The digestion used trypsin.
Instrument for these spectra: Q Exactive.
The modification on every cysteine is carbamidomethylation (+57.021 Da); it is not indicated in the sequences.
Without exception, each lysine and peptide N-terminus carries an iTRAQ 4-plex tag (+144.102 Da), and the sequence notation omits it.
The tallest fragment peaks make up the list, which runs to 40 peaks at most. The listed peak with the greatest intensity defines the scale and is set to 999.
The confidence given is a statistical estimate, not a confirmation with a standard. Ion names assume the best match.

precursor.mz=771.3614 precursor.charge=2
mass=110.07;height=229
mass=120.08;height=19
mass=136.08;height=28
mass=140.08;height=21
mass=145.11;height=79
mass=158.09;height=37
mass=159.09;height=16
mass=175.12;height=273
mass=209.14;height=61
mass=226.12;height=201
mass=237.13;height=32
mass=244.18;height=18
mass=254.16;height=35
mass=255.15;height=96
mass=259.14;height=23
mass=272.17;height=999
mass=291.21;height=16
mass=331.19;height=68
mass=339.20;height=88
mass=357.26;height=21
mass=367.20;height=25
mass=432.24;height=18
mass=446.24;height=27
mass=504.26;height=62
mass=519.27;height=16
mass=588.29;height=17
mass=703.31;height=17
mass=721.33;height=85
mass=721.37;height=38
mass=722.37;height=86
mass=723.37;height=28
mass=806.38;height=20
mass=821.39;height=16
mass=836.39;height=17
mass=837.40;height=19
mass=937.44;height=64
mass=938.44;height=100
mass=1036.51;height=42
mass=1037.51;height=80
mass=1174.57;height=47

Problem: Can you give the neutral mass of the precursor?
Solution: Result 1540.708 Da; calc: (m/z − 1.00728) × 2.

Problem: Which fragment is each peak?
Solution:
y1 +R	175.12
y2 +P	272.17
y6	821.39
b1 +W	331.19
b2 +T	432.24
b3 +S	519.27
b5 +SD	721.33
y1-NH3	158.09
y2-H2O	254.16
y2-NH3	255.15
b4-H2O	588.29
b5-H2O	703.31
imm. F	120.08
imm. W	159.09
cleaved tag	145.11

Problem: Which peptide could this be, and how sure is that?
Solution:
- WTSSDWTFDPR: very high

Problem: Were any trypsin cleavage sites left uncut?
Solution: The peptide contains none.

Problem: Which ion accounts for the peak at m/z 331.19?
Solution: The peak at m/z 331.19 is b1: the first residue (W), charge 1+.

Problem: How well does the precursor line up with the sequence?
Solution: Calculated m/z 771.3607 implies an error of +0.9 ppm.